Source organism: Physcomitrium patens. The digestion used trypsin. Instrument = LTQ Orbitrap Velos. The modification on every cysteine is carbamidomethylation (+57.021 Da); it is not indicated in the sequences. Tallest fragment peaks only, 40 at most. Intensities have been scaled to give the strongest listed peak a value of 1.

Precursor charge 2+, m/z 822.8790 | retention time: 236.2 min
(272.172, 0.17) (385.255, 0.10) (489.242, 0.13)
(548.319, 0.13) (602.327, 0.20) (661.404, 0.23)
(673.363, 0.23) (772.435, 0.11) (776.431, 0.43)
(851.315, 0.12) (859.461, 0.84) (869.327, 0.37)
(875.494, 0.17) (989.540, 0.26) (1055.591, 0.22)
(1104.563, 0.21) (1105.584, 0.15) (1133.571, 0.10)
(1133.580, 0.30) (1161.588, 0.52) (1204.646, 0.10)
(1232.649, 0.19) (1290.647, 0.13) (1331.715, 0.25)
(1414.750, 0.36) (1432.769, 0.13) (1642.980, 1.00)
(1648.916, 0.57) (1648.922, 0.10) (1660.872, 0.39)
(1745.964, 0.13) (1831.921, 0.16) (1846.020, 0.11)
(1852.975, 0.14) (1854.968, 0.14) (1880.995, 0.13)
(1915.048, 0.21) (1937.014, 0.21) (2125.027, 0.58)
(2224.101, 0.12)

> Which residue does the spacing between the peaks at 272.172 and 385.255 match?
The distance between the peaks is 113.083, which fits the residue mass of leucine or isoleucine (L/I), 113.084.

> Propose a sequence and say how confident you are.
[-17.0265]-QNEEGDNVDLYIPR (99%)

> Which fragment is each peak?
272.172: y2
385.255: y3
548.319: y4
661.404: y5
776.431: y6
875.494: y7
989.540: y8
1104.563: y9
1161.588: y10
869.327: b8
851.315: b8-H2O

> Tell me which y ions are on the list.
y2, y3, y4, y5, y6, y7, y8, y9 and y10.

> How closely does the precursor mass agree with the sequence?
The expected m/z is 822.8786, making the error +0.4 ppm.

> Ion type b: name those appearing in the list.
b8.